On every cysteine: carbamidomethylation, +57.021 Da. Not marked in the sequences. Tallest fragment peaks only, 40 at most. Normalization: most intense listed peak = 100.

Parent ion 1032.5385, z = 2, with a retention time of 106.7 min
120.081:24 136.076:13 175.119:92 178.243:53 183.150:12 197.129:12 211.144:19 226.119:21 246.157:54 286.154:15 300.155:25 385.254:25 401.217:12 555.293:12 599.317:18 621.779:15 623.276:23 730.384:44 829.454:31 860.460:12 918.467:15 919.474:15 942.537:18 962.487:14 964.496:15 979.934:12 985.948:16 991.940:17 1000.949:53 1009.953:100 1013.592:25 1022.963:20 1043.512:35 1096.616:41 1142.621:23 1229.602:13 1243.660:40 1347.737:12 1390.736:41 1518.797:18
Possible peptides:
1) VGIEFQFTEALVGGAAIDAR [99%]
Molecular formula: C93H146N24O29; Calculated mass: 2063.0688 Da; Precursor mass error: -3.1 ppm; Explained intensity: 40%; Bonds covered: 9 of 19; Observed mass: 2063.062 Da; Order not shown by the fragments: V1-F5, E9-A10, G13-D18
Peak identities:
120.081 24 imm. F
136.076 13 n/a
175.119 92 y_1
178.243 53 n/a
183.150 12 n/a
197.129 12 n/a
211.144 19 n/a
226.119 21 n/a
246.157 54 y_2
286.154 15 n/a
300.155 25 int(GIE)
385.254 25 n/a
401.217 12 n/a
555.293 12 n/a
599.317 18 y_6-NH3
621.779 15 n/a
623.276 23 n/a
730.384 44 y_8
829.454 31 y_9
860.460 12 n/a
918.467 15 n/a
919.474 15 n/a
942.537 18 y_10
962.487 14 n/a
964.496 15 n/a
979.934 12 n/a
985.948 16 n/a
991.940 17 n/a
1000.949 53 n/a
1009.953 100 n/a
1013.592 25 n/a
1022.963 20 n/a
1043.512 35 n/a
1096.616 41 n/a
1142.621 23 y_12
1229.602 13 n/a
1243.660 40 y_13
1347.737 12 n/a
1390.736 41 y_14
1518.797 18 y_15

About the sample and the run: The analysed material came from Moorella thermoacetica ATCC 39073. Sample conditions: strain: ATCC 39073. Protease: trypsin. The instrument in this experiment was Orbitrap Fusion Lumos; ions were fragmented by HCD.